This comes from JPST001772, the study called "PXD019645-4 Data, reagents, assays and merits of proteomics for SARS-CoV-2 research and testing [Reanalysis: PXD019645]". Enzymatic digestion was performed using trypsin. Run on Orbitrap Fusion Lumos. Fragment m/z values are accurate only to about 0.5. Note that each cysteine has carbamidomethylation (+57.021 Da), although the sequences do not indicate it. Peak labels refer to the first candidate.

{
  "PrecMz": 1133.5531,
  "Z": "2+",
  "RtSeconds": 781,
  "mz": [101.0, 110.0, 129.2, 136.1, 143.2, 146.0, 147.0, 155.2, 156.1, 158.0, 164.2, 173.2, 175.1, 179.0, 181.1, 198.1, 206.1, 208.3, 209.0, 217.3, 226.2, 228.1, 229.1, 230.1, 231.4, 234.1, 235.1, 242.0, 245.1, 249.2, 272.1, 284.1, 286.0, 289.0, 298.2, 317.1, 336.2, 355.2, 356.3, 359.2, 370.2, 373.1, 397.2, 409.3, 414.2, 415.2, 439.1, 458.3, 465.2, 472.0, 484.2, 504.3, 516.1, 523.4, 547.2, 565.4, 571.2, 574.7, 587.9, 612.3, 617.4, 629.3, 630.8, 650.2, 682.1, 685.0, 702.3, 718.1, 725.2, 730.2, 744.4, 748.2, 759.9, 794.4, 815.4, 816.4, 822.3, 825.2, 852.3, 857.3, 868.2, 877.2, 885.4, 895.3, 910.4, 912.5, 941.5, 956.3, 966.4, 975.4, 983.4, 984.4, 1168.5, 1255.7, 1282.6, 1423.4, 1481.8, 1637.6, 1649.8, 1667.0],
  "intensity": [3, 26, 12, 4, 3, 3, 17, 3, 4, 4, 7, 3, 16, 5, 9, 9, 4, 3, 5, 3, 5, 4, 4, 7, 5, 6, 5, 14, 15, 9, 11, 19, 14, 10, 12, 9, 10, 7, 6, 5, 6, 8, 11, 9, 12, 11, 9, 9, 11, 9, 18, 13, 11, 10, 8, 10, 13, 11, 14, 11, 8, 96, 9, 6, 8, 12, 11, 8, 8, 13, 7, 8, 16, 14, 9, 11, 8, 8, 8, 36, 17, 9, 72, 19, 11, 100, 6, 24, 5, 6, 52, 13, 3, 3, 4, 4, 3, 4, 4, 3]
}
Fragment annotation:
* 110.0 = Imm-H
* 155.2 = b2-H2O
* 158.0 = y1-NH3
* 173.2 = b2
* 175.1 = y1
* 272.1 = y2-NH3
* 286.0 = b3
* 289.0 = y2
* 397.2 = b4-NH3
* 414.2 = b4
* 484.2 = b5-NH3
* 516.1 = y4
* 571.2 = b6-NH3
* 612.3 = y5-NH3
* 629.3 = y5
* 730.2 = b7-H2O
* 744.4 = y6
* 748.2 = b7
* 759.9 = y13^2+
* 815.4 = y7
* 857.3 = a8
* 868.2 = b8-NH3
* 885.4 = b8
* 912.5 = y8
* 956.3 = a9
* 983.4 = y9
* 1282.6 = y11
* 1637.6 = b15
Top hit: DGLQSSCHVLWAPADINLNR [99%]
PTMs: only the fixed ones; Molecular formula: C97H152N30O31S; Monoisotopic mass: 2265.0960 Da; Mass error: -1.9 ppm; Intensity explained: 52%; Cleavages seen: 14 of 19; Residues whose order the peaks leave open: D1-G2, S5-C7, L10-W11, N17-L18